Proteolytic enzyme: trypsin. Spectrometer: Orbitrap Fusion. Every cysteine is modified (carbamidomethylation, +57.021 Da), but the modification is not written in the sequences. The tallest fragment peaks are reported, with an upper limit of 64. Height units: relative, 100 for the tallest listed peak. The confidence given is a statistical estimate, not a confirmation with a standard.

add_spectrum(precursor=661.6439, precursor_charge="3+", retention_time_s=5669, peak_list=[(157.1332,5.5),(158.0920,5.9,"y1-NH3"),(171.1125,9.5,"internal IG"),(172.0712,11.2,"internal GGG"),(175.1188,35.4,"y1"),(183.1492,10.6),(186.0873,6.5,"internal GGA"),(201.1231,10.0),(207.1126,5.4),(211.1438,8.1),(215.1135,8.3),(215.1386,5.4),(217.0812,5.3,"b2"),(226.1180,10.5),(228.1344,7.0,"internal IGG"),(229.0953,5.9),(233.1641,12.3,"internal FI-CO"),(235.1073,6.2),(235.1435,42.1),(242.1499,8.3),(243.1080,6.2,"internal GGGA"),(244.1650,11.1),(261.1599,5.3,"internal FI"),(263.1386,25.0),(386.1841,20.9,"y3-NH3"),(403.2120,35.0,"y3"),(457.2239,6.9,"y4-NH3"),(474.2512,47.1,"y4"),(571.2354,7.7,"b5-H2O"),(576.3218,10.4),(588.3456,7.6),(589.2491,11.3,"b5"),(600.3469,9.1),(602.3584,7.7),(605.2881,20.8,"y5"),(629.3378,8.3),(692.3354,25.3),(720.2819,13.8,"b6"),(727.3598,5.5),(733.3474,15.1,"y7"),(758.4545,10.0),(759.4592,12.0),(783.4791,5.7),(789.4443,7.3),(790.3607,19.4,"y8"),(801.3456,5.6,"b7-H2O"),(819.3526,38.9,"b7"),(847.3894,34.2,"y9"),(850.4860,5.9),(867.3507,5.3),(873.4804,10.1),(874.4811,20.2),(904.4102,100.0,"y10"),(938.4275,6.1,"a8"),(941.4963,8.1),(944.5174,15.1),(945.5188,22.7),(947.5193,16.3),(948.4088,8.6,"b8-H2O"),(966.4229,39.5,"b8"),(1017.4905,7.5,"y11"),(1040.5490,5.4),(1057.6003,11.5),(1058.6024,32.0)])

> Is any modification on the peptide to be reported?
No modifications to list.

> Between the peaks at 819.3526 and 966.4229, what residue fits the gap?
The residue mass of phenylalanine (F) is 147.0684, which matches the gap of 147.0703.

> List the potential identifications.
- DTDKEMVFIGGGAGMAPMR 99%

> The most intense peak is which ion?
m/z 904.4102 = y10; the last 10 residues (GGGAGMAPMR), charge 1+.

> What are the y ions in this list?
y1, y3, y4, y5, y7, y8, y9, y10 and y11.